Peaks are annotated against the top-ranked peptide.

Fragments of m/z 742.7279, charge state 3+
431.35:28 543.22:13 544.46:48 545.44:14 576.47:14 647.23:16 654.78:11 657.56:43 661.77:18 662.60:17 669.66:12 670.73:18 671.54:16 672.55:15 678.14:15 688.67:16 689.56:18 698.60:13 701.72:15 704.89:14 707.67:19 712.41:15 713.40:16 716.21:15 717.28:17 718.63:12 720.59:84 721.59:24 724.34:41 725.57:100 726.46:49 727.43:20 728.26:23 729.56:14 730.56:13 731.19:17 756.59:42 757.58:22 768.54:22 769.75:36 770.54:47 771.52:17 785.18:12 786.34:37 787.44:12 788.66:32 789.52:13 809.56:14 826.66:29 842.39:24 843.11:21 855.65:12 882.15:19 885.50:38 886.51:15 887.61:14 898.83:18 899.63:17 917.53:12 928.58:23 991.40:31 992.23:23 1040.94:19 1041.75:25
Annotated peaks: 576.47 y6 | 720.59 b15(2+) | 786.34 b7 | 788.66 b17-H2O(2+) | 885.50 b8
Proposed peptides:
  LQSRTSIVQAAAGGVPGGGSNNGK (confidence 25%)
Neutral mass: 2225.162 Da

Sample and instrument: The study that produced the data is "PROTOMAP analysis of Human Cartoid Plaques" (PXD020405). Source organism: Homo sapiens. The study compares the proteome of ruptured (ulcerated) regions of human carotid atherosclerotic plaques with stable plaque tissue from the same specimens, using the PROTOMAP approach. Conditions of this sample: material: carotid atherosclerotic plaque tissue; clinical group: carotid atherosclerosis; method: SDS-PAGE in-gel tryptic digest, label-free LC-MS/MS; fraction: gel band 1. Proteins were cut into peptides with trypsin. The experiment used CID for fragmentation. Fragment masses are of low resolution, good to about 0.5 m/z.